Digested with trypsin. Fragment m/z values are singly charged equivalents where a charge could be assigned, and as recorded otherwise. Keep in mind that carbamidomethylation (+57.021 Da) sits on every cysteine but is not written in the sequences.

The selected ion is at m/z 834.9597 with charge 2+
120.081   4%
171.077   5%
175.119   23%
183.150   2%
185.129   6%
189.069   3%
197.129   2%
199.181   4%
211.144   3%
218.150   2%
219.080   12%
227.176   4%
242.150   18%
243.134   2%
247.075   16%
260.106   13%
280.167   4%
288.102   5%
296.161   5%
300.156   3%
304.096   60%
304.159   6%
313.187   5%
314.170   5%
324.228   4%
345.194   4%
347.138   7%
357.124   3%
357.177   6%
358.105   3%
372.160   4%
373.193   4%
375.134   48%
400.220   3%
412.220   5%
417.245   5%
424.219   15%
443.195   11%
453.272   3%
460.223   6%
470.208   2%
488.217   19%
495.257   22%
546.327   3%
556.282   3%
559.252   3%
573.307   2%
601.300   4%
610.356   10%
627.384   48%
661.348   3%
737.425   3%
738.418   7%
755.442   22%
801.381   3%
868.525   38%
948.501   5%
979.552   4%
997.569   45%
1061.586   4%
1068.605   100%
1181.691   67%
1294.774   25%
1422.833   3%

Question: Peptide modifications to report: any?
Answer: No, none.

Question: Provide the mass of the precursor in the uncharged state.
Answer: First m/z − 1.00728, then × 2: 1667.905 Da.

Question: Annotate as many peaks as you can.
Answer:
m/z 175.119: y1 +R
m/z 304.159: y2 +E
m/z 417.245: y3 +L
m/z 627.384: y5 +PL
m/z 755.442: y6 +Q
m/z 868.525: y7 +L
m/z 997.569: y8 +E
m/z 1068.605: y9 +A
m/z 1181.691: y10 +L
m/z 1294.774: y11 +L
m/z 1422.833: y13 +GA
m/z 247.075: b2 +DM
m/z 304.096: b3 +G
m/z 375.134: b4 +A
m/z 488.217: b5 +L
m/z 601.300: b6 +L
m/z 801.381: b8 +AE
m/z 400.220: y3-NH3
m/z 610.356: y5-NH3
m/z 737.425: y6-H2O
m/z 738.418: y6-NH3
m/z 979.552: y8-H2O
m/z 357.124: b4-H2O
m/z 470.208: b5-H2O
m/z 219.080: a2
m/z 347.138: a4
m/z 460.223: a5
m/z 573.307: a6
m/z 183.150: PL-CO internal
m/z 185.129: AL internal
m/z 189.069: MG internal
m/z 199.181: LL-CO internal
m/z 211.144: PL internal
m/z 227.176: LL internal
m/z 242.150: LQ internal
m/z 243.134: EL internal
m/z 260.106: MGA internal
m/z 296.161: LAE-H2O internal
m/z 314.170: LAE internal
m/z 324.228: PLL internal
m/z 373.193: MGAL internal
m/z 453.272: PLLE internal

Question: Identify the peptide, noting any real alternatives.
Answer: DMGALLAELQPLLER, strong, 90%

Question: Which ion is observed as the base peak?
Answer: The ion observed at m/z 1068.605 is y9. It represents the last 9 residues (AELQPLLER), charge 1+.

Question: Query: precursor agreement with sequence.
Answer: Calculated m/z 834.9531 implies an error of +7.9 ppm.

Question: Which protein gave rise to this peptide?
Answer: Helicase domino (LOC118266794, A0A9R0F3K4, Spodoptera frugiperda), residues 1023 to 1037.

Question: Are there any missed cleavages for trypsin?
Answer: No missed cleavages.